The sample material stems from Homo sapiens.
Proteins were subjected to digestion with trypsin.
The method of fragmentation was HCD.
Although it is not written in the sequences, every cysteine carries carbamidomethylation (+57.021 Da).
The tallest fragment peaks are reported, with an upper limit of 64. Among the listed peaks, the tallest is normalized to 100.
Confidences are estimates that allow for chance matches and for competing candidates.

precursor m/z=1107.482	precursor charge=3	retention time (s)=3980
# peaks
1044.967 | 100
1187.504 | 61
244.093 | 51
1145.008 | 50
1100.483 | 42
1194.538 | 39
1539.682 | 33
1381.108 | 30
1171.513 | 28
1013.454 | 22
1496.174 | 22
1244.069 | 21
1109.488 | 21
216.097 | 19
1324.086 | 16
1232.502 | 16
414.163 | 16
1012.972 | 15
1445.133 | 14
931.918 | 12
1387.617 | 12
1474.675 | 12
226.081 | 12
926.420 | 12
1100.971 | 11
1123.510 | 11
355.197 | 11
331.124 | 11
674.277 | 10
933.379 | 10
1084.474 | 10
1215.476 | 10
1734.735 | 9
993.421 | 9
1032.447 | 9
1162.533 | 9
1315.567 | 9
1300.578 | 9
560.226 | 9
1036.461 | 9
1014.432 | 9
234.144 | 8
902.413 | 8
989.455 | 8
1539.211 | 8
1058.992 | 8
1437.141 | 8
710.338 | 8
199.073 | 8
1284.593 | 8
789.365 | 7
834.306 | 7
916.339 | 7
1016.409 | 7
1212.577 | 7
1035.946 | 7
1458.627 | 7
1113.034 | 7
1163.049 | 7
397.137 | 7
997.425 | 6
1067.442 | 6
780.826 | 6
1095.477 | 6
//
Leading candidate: NESTQNCVVAEPEKMESSISSSSEEM[Oxidation]SLSK (high, 99%)
PTMs: oxidation on M26 | Molecular formula: C131H218N36O58S3 | Share of listed intensity explained: 78% | Bonds covered: 21 of 29 | Protein: Alpha-S1-casein (CSN1S1, P47710) | Residues: 69-98 | Measured neutral mass: 3319.424 Da
Interpreted peaks: y19^2 1044.967; y11 1187.504; b2 244.093; y21^2 1145.008; y10 1100.483; y22^2 1194.538; y25^2 1381.108; y9 1013.454; y23^2 1244.069; y20^2 1109.488; a2 216.097; y24^2 1324.086; b11 1232.502; b4-H2O 414.163; y19-CH4SO^2 1012.972; y26^2 1445.133; y17^2 931.918; y13 1387.617; y14 1474.675; b2-H2O 226.081; y8 926.420; y20-NH3^2 1100.971; y11-CH4SO 1123.510; int(PEK) 355.197; b3 331.124; b6 674.277; b8 933.379; b11-NH3 1215.476; y16 1734.735; b9 1032.447; y24-NH3^2 1315.567; y12 1300.578; b5 560.226; y19-NH3^2 1036.461; b9-H2O 1014.432; y2 234.144; y28^2 1539.211; y6 710.338; b7 834.306; b8-NH3 916.339; y19-H2O^2 1035.946; b13 1458.627